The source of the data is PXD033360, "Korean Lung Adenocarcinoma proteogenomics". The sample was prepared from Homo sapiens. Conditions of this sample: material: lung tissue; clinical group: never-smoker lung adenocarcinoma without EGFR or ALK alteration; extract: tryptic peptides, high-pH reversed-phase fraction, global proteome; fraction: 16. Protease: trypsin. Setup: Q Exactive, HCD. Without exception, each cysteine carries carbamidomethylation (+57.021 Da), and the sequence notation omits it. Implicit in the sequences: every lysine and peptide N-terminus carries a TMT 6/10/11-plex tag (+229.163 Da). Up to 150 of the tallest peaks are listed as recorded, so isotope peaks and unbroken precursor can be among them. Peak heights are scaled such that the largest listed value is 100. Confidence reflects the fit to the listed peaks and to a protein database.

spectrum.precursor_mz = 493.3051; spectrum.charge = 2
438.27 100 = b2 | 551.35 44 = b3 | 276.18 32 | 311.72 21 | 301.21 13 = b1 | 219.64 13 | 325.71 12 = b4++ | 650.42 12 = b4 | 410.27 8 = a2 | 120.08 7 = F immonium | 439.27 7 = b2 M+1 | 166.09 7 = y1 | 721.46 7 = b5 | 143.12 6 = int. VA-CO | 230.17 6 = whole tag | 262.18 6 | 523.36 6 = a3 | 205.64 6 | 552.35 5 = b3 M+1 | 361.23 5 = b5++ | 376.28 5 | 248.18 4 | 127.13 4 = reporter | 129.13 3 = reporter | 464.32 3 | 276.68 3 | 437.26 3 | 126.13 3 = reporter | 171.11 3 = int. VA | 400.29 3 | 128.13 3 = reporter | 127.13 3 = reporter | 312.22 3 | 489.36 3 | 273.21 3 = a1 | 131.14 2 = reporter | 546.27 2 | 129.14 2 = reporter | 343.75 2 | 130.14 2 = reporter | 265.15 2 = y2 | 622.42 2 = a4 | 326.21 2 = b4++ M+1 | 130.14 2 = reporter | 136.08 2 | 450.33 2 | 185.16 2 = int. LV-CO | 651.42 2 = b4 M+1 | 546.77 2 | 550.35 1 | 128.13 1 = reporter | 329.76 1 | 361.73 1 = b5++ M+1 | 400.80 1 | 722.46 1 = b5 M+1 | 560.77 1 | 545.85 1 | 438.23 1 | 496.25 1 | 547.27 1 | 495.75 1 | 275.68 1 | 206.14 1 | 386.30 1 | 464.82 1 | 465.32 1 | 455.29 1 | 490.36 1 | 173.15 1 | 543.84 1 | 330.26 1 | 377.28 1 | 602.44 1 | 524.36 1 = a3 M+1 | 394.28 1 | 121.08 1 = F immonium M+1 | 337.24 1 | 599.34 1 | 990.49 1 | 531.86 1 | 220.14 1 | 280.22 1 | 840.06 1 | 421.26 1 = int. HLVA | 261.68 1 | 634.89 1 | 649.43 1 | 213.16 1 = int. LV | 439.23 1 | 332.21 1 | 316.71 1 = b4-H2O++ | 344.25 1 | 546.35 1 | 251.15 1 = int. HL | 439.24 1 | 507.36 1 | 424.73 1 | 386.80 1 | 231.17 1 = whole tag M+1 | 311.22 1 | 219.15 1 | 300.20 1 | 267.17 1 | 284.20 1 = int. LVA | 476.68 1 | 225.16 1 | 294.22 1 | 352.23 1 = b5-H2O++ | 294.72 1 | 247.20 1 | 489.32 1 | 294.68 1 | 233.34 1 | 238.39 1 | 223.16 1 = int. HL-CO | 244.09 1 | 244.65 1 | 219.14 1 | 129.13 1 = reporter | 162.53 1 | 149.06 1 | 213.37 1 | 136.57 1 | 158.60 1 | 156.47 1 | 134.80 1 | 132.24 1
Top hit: AHLVAVF
Match confidence: confident
Mods: only the fixed ones; Molecular formula: C45[13C]4H77N10[15N]O10; Error: -0.3 ppm; Explained intensity: 67%; Cleavage: one end was not made by the enzyme; Residues the ladder does not order: none